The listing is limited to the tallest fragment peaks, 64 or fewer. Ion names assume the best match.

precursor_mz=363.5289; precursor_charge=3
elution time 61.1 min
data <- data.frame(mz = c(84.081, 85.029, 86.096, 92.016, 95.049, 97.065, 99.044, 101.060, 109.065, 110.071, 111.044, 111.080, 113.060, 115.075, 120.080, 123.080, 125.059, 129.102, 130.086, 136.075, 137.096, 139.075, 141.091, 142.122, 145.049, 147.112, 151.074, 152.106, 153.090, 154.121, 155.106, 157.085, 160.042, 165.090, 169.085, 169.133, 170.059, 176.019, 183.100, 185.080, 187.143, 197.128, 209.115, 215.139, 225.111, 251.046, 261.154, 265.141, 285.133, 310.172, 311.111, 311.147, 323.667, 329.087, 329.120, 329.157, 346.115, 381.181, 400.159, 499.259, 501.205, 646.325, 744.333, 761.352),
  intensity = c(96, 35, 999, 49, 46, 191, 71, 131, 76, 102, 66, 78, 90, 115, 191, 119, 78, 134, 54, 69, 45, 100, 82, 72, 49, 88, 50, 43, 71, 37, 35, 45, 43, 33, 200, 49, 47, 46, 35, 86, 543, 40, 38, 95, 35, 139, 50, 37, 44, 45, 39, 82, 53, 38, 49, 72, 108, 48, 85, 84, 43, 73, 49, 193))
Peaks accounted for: imm(L/I) 86.096, a_2+ 187.143, y_6+ 761.352, imm(F) 120.080, y_1-H2O+ 129.102, imm(H) 110.071, imm(K-NH3) 84.081, b_2+ 215.139, y_1+ 147.112, int(DFH) 400.159, y_4+ 499.259, y_5+ 646.325, y_1-NH3+ 130.086, y_5++ 323.667, y_2+ 261.154, y_6-NH3+ 744.333, y_6++ 381.181, int(FH) 285.133, int(DFHT) 501.205, b_2-H2O+ 197.128
Possible peptides:
#1 LTLDFHTNK (firm)
Calculated monoisotopic mass: 1087.5662 Da
Precursor error: -1.2 ppm
Bond coverage: 6 of 8
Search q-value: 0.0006

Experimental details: Experimental condition: organism: bacterioplankton community (unclassified bacteria); material: seawater, 0.2-3 µm filter fraction (free-living bacteria); setting: coastal North Sea, 1 m depth, spring phytoplankton bloom; time: sampling day 7; time of day: 9 pm (late); fraction: gel slice 20. The protease used was trypsin. Fragmentation by HCD; spectra measured on Q Exactive.